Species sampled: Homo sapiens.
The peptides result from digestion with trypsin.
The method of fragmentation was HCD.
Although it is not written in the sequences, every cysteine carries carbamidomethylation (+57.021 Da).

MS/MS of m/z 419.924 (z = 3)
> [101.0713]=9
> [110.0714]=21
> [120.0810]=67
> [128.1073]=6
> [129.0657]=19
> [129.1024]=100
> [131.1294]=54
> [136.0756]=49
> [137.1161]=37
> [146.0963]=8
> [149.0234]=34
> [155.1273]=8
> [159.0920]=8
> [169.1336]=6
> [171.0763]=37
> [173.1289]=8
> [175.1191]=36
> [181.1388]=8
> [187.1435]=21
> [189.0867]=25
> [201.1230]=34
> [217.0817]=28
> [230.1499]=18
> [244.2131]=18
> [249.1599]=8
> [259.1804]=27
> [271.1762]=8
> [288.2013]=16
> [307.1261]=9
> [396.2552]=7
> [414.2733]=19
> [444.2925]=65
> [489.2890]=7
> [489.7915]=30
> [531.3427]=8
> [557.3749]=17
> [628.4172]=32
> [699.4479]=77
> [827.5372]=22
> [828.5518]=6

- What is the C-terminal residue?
  Arginine, R.

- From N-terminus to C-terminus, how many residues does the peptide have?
  The peptide is 12 residues long.

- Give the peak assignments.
  y(1) (175.12), a(2) (189.09), b(2) (217.08), y(2)-NH3 (271.18), y(2) (288.20), y(8) 2+ (414.27), y(4) (444.29), y(5) (557.37), y(6) (628.42), y(7) (699.45), y(8) (827.54)

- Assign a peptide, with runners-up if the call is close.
  TDITKAALGVLR
Assignment confidence: confident